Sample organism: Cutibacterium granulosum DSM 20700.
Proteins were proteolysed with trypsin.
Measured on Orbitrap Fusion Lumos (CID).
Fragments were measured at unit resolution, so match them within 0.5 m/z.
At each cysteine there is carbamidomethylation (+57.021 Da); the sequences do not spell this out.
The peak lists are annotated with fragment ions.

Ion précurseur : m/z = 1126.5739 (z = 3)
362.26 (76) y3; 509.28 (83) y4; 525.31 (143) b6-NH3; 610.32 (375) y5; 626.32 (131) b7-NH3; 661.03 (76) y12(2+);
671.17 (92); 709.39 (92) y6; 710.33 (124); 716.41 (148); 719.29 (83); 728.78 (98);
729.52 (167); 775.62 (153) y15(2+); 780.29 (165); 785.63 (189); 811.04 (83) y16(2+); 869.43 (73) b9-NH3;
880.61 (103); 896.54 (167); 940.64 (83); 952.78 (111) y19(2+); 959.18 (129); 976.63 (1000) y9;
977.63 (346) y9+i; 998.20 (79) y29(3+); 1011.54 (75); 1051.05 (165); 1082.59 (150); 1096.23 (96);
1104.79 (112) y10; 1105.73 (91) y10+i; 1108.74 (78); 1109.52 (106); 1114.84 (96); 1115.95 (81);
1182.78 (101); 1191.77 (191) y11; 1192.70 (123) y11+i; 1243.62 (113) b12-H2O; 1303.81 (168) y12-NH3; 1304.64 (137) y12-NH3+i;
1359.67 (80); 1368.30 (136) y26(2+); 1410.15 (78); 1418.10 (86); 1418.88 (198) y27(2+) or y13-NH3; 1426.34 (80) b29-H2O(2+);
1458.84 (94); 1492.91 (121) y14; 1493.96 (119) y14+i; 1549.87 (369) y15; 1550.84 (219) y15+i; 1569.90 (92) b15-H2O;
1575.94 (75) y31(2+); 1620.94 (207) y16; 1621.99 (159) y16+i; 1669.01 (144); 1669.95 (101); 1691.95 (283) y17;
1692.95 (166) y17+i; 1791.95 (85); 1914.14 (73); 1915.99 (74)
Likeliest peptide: QVSAGVTKDEMN(+0.98)NVLVAAGGDESKPVAVTFNTK
Match confidence: 0.20
Competing matches: QVSAGVTKDEMNN(+0.98)VLVAAGGDESKPVAVTFNTK (prob. 0.15); QVSAGVTKDEMNNVLVAAGGDESKPVAVTFNTK with an M+1 precursor (prob. 0.10); another sequence or form (prob. 0.55)
Precursor neutral mass: 3376.700 Da